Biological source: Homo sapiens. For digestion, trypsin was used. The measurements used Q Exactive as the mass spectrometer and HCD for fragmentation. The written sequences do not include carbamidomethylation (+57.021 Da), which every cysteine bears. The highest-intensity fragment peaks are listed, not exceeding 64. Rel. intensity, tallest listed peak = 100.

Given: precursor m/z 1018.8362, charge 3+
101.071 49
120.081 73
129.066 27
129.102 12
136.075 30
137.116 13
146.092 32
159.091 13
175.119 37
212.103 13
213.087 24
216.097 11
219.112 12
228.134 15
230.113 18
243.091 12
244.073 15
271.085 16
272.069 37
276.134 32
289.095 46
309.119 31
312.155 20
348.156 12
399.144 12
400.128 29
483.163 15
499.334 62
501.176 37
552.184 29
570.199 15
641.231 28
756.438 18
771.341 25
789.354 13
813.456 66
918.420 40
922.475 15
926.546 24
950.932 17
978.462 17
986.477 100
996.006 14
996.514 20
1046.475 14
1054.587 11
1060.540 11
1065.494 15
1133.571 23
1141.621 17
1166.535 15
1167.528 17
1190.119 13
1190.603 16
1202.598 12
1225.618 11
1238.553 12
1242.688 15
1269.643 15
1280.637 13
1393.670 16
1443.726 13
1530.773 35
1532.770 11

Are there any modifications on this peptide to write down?
Nope.

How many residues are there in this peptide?
Its length is 28 residues.

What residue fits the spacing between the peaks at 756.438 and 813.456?
Here the gap is 57.018, a match for glycine (G) with its residue mass of 57.021.

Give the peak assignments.
175.12 (y1) | 499.33 (y4) | 756.44 (y7) | 813.46 (y8) | 926.55 (y9) | 1054.59 (y10) | 1141.62 (y11) | 1242.69 (y12) | 1530.77 (y15) | 922.48 (y18 2+) | 996.01 (y19 2+) | 1133.57 (y21 2+) | 1190.12 (y22 2+) | 1225.62 (y23 2+) | 289.10 (b2) | 789.35 (b7) | 271.09 (b2-H2O) | 272.07 (b2-NH3) | 399.14 (b3-H2O) | 400.13 (b3-NH3) | 501.18 (b4-NH3) | 771.34 (b7-H2O) | 918.42 (b8-H2O) | 1046.48 (b9-H2O) | 101.07 (a1) | 129.07 (int(GA)) | 212.10 (int(QT-H2O)) | 216.10 (int(NT)) | 219.11 (int(FA)) | 228.13 (int(LGG)) | 230.11 (int(QT)) | 276.13 (int(FQ)) | 348.16 (int(FAE)) | 120.08 (imm F) | 996.51 (y19 2+ 13C)

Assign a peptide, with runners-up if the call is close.
QCQTSALFQFAEISSNTSQLGGAEPVKR
Certainty: 0.99

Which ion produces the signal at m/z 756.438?
At m/z 756.438 the ion is y7, which denotes the last 7 residues (GAEPVKR), charge 1+.

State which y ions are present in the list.
y1, y4, y7, y8, y9, y10, y11, y12, y15, y18, y19, y21, y22 and y23.

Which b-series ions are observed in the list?
b2 and b7.

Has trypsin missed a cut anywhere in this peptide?
1: after K27.